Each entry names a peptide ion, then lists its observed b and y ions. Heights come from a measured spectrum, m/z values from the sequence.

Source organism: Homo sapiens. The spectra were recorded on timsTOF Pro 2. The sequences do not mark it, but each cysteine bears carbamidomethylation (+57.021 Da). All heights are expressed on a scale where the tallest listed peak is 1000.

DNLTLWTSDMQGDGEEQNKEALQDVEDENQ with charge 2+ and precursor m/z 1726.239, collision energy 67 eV
147.0764:1000 <y1+>
343.1612:783 <b3+>
390.1619:632 <y3+>
444.2089:500 <b4+>
505.1889:632 <y4+>
634.2314:340 <y5+>
733.2999:396 <y6+>
743.3723:406 <b6+>
848.3268:462 <y7+>
1089.4695:490 <y9+>
1531.6870:85 <y13+>
1917.8308:396 <y16+>
1974.8523:236 <y17+>

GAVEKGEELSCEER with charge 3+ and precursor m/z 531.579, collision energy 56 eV
175.1190:225 <y1+>
228.1343:160 <b3+>
243.1396:90 <b5++>
297.1210:82 <y4++>
304.1616:597 <y2+>
336.1716:15 <b7++>
357.1768:130 <b4+>
397.1791:75 <y6++>
433.2041:521 <y3+>
485.2718:41 <b5+>
542.2933:179 <b6+>
593.2348:620 <y4+>
618.7799:122 <y10++>
671.3359:204 <b7+>
680.2668:1000 <y5+>
683.3012:189 <y11++>
793.3509:197 <y6+>
800.3785:274 <b8+>
913.4625:75 <b9+>
922.3935:96 <y7+>
1051.4360:104 <y8+>
1108.4575:206 <y9+>
1236.5525:36 <y10+>
1365.5951:85 <y11+>

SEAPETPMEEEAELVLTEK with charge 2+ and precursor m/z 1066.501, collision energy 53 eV
147.1128:1000 <y1+>
490.2871:925 <y4+>
589.3555:672 <y5+>
702.4396:657 <y6+>
831.4822:597 <y7+>
902.5193:702 <y8+>
1031.5619:448 <y9+>
1160.6045:284 <y10+>
1289.6471:373 <y11+>
1517.7404:134 <y13+>
1618.7881:627 <y14+>

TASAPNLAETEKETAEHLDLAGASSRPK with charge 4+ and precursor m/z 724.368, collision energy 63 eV
173.0921:311 <b2+>
244.1656:413 <y2+>
260.1241:248 <b3+>
387.2169:238 <y8++>
400.2667:301 <y3+>
428.2140:117 <b5+>
487.2987:272 <y4+>
542.2569:228 <b6+>
574.3307:180 <y5+>
607.3066:180 <b12++>
626.3439:413 <y12++>
645.3679:539 <y6+>
702.3893:665 <y7+>
726.3781:184 <b8+>
773.4265:466 <y8+>
776.9075:228 <y15++>
822.3916:214 <b16++>
841.4288:311 <y16++>
855.4207:422 <b9+>
886.5105:830 <y9+>
890.9210:272 <b17++>
905.4763:553 <y17++>
969.9976:311 <y18++>
1001.5374:1000 <y10+>
1004.9766:291 <b19++>
1020.5214:219 <y19++>
1061.5186:335 <b20++>
1085.0427:296 <y20++>
1085.5110:209 <b11+>
1114.6215:718 <y11+>
1120.5613:612 <y21++>
1177.1034:320 <y22++>
1234.1248:578 <y23++>
1251.6804:248 <y12+>
1282.6511:262 <y24++>
1380.7230:374 <y13+>
1443.6962:272 <b14+>
1451.7601:243 <y14+>
1552.8077:102 <y15+>
1681.8503:141 <y16+>
1938.9879:155 <y18+>

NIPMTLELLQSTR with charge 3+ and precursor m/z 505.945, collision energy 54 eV
276.1666:451 <y2+>
363.1987:1000 <y3+>
456.2275:389 <b4+>
491.2572:469 <y4+>
604.3413:540 <y5+>
701.3922:203 <y12++>
717.4254:442 <y6+>
846.4680:195 <y7+>
959.5520:584 <y8+>
1060.5997:416 <y9+>
1191.6401:168 <y10+>

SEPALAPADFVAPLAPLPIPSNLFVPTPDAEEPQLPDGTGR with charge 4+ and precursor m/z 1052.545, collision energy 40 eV
385.1718:444 <b4+>
390.2096:708 <y4+>
569.2930:569 <b6+>
602.2892:764 <y6+>
715.3734:125 <y7+>
737.3828:375 <b8+>
741.3470:708 <y14++>
852.4098:694 <b9+>
940.4847:764 <y9+>
1069.5272:861 <y10+>
1169.5837:1000 <b12+>
1198.5698:500 <y11+>
1269.6069:583 <y12+>
1379.7206:708 <b14+>
1481.6866:722 <y14+>
1679.7871:528 <y16+>

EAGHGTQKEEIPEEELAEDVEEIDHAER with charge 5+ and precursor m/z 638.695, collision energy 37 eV
175.1190:1000 <y1+>
201.0870:343 <b2+>
314.1459:169 <y5++>
375.1987:101 <y3+>
395.1674:153 <b4+>
405.1987:182 <b8++>
435.2092:151 <y7++>
452.1888:255 <b5+>
512.2576:358 <y4+>
534.2413:146 <b10++>
553.2365:195 <b6+>
627.2845:203 <y5+>
681.2951:75 <b7+>
740.3686:68 <y6+>
869.4112:96 <y7+>
938.4326:99 <b9+>
998.4537:140 <y8+>
1067.4752:127 <b10+>
1097.5222:117 <y9+>

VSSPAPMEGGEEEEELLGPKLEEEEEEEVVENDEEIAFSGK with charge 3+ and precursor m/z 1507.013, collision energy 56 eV
147.1128:772 <y1+>
204.1343:535 <y2+>
291.1663:951 <y3+>
438.2347:653 <y4+>
442.2296:604 <b5+>
498.2376:911 <y9++>
509.2718:1000 <y5+>
539.2824:238 <b6+>
622.3559:901 <y6+>
670.3229:366 <b7+>
751.3985:337 <y7+>
783.3701:485 <y14++>
799.3655:386 <b8+>
856.3869:634 <b9+>
880.4411:485 <y8+>
912.4127:723 <y16++>
995.4680:525 <y9+>
1042.4509:327 <b11+>
1109.5110:535 <y10+>
1171.4935:990 <b12+>
1238.5536:346 <y11+>
1300.5361:594 <b13+>
1337.6219:465 <y12+>
1339.6138:564 <y23++>
1348.6102:376 <b25++>
1368.1245:653 <y24++>
1413.1315:436 <b26++>
1424.6665:436 <y25++>
1429.5787:604 <b14+>
1436.6903:485 <y13+>
1477.6528:881 <b27++>
1481.2086:713 <y26++>
1558.6213:188 <b15+>
1565.7329:762 <y14+>
1591.7083:406 <b29++>
1641.2426:89 <b30++>
1671.7054:99 <b16+>
1674.7725:228 <y29++>
1694.7755:376 <y15+>
1739.2938:485 <y30++>
1784.7894:89 <b17+>
1803.8151:594 <y31++>
1823.8181:307 <y16+>
1832.3258:465 <y32++>
1860.8365:89 <y33++>
1938.8638:416 <b19+>
1949.3413:456 <b35++>
1952.8607:158 <y17+>

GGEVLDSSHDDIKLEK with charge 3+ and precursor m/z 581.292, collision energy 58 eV
244.0928:606 <b3+>
276.1554:1000 <y2+>
343.1612:638 <b4+>
389.2395:764 <y3+>
499.2693:472 <y8++>
517.3344:599 <y4+>
542.7853:417 <y9++>
586.3013:417 <y10++>
630.4185:354 <y5+>
643.8148:457 <y11++>
700.3568:527 <y12++>
860.4724:441 <y7+>
997.5313:268 <y8+>
1171.5953:165 <y10+>
1286.6223:252 <y11+>

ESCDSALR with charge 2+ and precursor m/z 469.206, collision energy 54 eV
175.1190:309 <y1+>
288.2030:607 <y2+>
359.2401:509 <y3+>
446.2722:1000 <y4+>
561.2991:796 <y5+>
721.3298:611 <y6+>
808.3618:433 <y7+>

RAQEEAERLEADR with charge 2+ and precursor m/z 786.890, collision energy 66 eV
175.1190:886 <y1+>
228.1455:658 <b2+>
356.2041:583 <b3+>
361.1830:684 <y3+>
485.2467:532 <b4+>
490.2256:342 <y4+>
603.3097:1000 <y5+>
614.2892:342 <b5+>
685.3264:874 <b6+>
814.3690:583 <b7+>
1088.5331:304 <y9+>
1212.5967:329 <b10+>
1283.6339:544 <b11+>
1398.6608:874 <b12+>

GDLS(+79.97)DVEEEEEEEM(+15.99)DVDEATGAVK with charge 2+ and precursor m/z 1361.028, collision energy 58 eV
147.1128:792 <y1+>
374.2398:455 <y4+>
475.2875:662 <y5+>
546.3246:506 <y6+>
568.1650:390 <b5+>
675.3672:714 <y7+>
790.3941:1000 <y8+>
889.4625:520 <y9+>
925.3187:130 <b8+>
1004.4895:351 <y10+>
1151.5249:247 <y11+>
1280.5675:377 <y12+>
1409.6101:299 <y13+>
1538.6527:727 <y14+>
1667.6953:286 <y15+>
1796.7378:506 <y16+>
1925.7804:117 <y17+>